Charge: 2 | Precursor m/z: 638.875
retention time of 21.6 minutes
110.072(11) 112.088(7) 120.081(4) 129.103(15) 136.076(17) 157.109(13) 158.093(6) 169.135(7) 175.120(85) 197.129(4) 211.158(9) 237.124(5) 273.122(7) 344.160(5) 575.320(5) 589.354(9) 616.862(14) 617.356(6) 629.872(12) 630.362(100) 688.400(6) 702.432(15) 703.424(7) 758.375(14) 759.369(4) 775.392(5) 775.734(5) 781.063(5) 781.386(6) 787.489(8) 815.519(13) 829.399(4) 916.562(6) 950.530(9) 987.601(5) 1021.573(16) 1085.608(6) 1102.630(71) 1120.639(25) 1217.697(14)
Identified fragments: 175.120: y1, 575.320: y5, 688.400: y6, 950.530: y8, 1021.573: y9, 1120.639: y10, 589.354: b5, 702.432: b6, 815.519: b7, 916.562: b8, 987.601: b9, 1102.630: b10, 157.109: y1-18, 158.093: y1-17, 273.122: y2-17, 344.160: y3-17, 1085.608: b10-17, 629.872: parent-18^2+, 630.362: parent-17^2+, 112.088: immonium R-17, 136.076: immonium Y
Potential peptides:
  RVAYVLITADR, 99%
Molecular formula: C57H97N17O16
Matched intensity: 74%
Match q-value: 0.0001
Source protein: ATP synthase gamma chain (atpG, A0A1M6HNZ6)
Residues: 75-85
Observed mass: 1275.735 Da
Residues whose order the peaks leave open: Y4-V5

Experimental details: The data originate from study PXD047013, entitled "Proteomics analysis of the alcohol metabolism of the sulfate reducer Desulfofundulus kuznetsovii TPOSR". The biological material was derived from Desulfofundulus sp. TPOSR. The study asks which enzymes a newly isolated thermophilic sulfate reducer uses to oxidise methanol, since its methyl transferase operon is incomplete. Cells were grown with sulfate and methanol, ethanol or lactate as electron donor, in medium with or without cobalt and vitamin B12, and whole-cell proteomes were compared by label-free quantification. Cleaved with trypsin. Spectra from Orbitrap Exploris 480, fragmentation method HCD.